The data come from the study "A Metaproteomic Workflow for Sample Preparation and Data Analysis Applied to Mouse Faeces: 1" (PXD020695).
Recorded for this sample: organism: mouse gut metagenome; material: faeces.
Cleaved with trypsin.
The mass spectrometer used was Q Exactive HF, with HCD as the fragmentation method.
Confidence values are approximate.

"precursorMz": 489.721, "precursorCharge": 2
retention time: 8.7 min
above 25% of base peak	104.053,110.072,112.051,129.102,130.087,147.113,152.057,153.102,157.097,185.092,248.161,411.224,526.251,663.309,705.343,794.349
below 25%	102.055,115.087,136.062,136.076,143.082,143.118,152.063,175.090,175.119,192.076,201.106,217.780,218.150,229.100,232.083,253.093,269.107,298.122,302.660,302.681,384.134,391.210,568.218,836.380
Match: SPMHDYTK, probability 0.99
Mods: none; Chemical formula: C42H63N11O14S; Theoretical neutral mass: 977.4277 Da; Intensity explained: 68%; Bonds covered: 6 of 7; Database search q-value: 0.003; Measured neutral mass: 977.427 Da; Residues the ladder does not order: S1-P2
Ion assignments:
147.113: y1
248.161: y2
411.224: y3
526.251: y4
663.309: y5
794.349: y6
185.092: b2
568.218: b5
129.102: y1-H2O
130.087: y1-NH3
298.122: b3-H2O
157.097: a2
201.106: PM-CO internal
229.100: PM internal
253.093: HD internal
269.107: MH internal
384.134: MHD internal
104.053: immonium M
110.072: immonium H
136.076: immonium Y